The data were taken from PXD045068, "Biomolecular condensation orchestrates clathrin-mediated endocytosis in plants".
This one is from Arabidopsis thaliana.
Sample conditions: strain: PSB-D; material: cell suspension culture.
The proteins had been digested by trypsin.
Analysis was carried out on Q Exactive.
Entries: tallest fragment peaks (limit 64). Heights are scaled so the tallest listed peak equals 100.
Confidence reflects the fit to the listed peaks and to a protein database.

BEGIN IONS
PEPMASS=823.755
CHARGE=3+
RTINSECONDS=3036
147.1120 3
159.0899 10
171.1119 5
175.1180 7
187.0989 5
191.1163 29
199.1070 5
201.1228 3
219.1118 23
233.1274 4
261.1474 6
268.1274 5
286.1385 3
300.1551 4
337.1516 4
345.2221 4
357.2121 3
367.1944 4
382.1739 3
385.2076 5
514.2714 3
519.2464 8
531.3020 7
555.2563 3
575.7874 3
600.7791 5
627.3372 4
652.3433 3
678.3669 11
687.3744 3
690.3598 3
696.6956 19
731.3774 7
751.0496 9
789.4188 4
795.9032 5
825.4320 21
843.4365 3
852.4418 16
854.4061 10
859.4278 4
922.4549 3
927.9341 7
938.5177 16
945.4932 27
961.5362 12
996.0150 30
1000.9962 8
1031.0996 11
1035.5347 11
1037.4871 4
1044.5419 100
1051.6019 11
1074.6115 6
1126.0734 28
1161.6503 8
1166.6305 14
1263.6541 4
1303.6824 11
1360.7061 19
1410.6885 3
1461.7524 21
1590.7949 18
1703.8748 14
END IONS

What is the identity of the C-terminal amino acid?
R, that is, arginine.

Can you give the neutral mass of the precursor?
In daltons, 2468.243, from (m/z − 1.00728) × 3.

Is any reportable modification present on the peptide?
No, there is none to report.

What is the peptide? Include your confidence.
  AFYPTSVLETGHDILFFWVAR, probability 99%

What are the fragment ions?
159.0899	Imm-W
171.1119	internal-VA
175.1180	y1
191.1163	a2
199.1070	internal-PT
219.1118	b2
268.1274	internal-PTS-H2O
286.1385	internal-PTS
345.2221	y3
382.1739	b3
385.2076	internal-PTSV
514.2714	y4-NH3
531.3020	y4
652.3433	y10^2+
678.3669	y5
696.6956	y18^3+
731.3774	y12^2+
751.0496	y19^3+
795.9032	y13^2+
825.4320	y6
843.4365	y14-H2O^2+
852.4418	y14^2+
938.5177	y7
945.4932	y16^2+
996.0150	y17^2+
1035.5347	y18-H2O^2+
1044.5419	y18^2+
1051.6019	y8
1126.0734	y19^2+
1166.6305	y9
1303.6824	y10
1360.7061	y11
1461.7524	y12
1590.7949	y13
1703.8748	y14